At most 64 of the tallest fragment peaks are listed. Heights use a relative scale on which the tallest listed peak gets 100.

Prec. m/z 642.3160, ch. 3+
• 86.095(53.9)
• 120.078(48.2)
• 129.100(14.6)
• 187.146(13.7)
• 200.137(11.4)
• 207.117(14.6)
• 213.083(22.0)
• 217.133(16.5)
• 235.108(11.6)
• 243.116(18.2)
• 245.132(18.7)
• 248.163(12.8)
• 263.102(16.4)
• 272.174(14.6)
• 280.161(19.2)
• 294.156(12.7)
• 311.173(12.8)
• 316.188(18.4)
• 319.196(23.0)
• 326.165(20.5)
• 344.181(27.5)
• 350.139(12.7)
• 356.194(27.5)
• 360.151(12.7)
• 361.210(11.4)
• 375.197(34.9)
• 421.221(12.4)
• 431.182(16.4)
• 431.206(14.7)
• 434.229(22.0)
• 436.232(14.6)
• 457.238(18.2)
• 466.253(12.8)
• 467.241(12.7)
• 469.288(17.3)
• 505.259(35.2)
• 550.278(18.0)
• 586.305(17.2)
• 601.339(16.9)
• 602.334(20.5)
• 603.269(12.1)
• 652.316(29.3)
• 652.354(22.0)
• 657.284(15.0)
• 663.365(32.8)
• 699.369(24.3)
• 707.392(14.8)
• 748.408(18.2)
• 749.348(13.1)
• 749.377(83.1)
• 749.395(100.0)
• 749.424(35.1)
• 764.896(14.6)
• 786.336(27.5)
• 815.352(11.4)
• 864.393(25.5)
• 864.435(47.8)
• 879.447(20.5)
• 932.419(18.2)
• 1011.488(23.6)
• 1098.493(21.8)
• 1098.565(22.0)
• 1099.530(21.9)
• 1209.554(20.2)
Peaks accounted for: imm(L/I) = 86.095, imm(F) = 120.078, y1-H2O = 129.100, b2-H2O = 213.083, y2 = 248.163, a3 = 316.188, y3 = 319.196, b3-H2O = 326.165, b3 = 344.181, int IQN = 356.194, y7^2 = 375.197, y4 = 434.229, int TIQN = 457.238, y5 = 505.259, b6 = 699.369, y7 = 749.377, y8 = 864.393, y9 = 1011.488, y10 = 1098.493, y11-NH3 = 1209.554
Best hit: (+42.01)-STIQNLQSFDPFADATK (confidence 99%)
Chemical formula: C85H129N21O30
Mass error: +2.5 ppm
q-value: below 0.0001
From protein: Eukaryotic translation initiation factor 1b (EIF1B, O60739)
Taxon: Homo sapiens
Neutral mass: 1923.926 Da
Residues whose order the peaks leave open: S1-I3, Q4-L6, P11-F12, T16-K17

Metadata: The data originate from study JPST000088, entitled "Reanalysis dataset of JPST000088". This one is from Homo sapiens. Digestion of the proteins employed trypsin. Instrument = TripleTOF 5600.